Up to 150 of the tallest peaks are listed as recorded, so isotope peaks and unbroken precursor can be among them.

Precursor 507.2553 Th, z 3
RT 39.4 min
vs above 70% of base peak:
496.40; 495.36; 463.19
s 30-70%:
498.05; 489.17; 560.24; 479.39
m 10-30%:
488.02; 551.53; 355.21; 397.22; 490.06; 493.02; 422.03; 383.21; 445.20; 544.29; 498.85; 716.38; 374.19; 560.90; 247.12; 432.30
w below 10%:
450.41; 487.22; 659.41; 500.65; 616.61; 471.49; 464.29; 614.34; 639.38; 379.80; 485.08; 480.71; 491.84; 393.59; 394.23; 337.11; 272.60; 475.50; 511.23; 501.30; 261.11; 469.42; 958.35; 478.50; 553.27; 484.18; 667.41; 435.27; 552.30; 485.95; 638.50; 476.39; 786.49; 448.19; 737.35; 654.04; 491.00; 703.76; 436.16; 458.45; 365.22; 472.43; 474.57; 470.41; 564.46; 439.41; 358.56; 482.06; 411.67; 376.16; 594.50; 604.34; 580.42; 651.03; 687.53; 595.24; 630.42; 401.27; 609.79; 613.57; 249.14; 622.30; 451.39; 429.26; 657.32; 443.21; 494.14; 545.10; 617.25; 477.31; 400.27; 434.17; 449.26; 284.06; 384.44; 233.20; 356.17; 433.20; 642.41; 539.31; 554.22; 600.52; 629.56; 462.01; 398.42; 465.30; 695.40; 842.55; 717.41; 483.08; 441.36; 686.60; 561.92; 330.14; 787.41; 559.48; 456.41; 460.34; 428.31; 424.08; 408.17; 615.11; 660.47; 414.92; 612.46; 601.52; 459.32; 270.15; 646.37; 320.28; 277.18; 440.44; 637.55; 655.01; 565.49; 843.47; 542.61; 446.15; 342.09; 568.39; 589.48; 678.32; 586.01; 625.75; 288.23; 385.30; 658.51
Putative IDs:
1) EGTLQKFGDFLQH, near certain
Formula: C69H102N18O21
Calculated monoisotopic mass: 1518.7467 Da
Bonds covered: 7 of 12
Measured neutral mass: 1518.744 Da
Specificity: one end was not made by the enzyme
Labelled peaks: 374.19 y9^3, 383.21 b4-H2O, 397.22 y3, 401.27 b4, 432.30 y7^2, 489.17 b9^2, 496.40 y8^2, 544.29 y4, 545.10 y4 iso1, 560.24 y9^2, 639.38 b6-H2O, 657.32 b6, 659.41 y5, 660.47 y5 iso1, 716.38 y6, 717.41 y6 iso1

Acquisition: Experimental condition: run type: standard; material: synthetic tryptic peptide pool. These are CID spectra acquired on Orbitrap Fusion ETD. The fragment scans are low resolution (about ±0.5 m/z). These are synthetic peptides, not a digest.